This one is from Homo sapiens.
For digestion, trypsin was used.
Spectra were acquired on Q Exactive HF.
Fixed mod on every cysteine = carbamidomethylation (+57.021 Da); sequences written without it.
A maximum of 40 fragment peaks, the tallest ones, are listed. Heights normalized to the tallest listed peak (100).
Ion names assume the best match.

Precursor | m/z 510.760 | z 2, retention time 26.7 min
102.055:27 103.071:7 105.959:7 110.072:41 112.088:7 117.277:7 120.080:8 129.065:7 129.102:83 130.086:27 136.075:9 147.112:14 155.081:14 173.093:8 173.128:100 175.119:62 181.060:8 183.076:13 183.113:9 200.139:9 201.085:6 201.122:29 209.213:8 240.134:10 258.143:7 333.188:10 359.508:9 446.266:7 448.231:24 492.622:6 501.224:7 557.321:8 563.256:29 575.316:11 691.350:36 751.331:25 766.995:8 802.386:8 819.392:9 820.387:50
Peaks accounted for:
* 175.119 = y1
* 448.231 = y3
* 563.256 = y4
* 691.350 = y5
* 820.387 = y6
* 201.122 = b2
* 802.386 = y6-H2O
* 183.113 = b2-H2O
* 173.128 = a2
* 240.134 = int EK-H2O
* 258.143 = int EK
* 102.055 = Imm-E
* 112.088 = Imm-R-NH3
Suggested sequence: SLEKDSWR
Match confidence: 0.99
PTMs: none
Formula: C44H69N13O15
Calculated mass: 1019.5036 Da
Intensity explained: 51%
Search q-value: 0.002
Protein match: Cingulin (CGN, Q9P2M7)
Location: 1151-1158
Neutral mass: 1019.505 Da
Order not fixed by the main ion series: S1-L2, S6-W7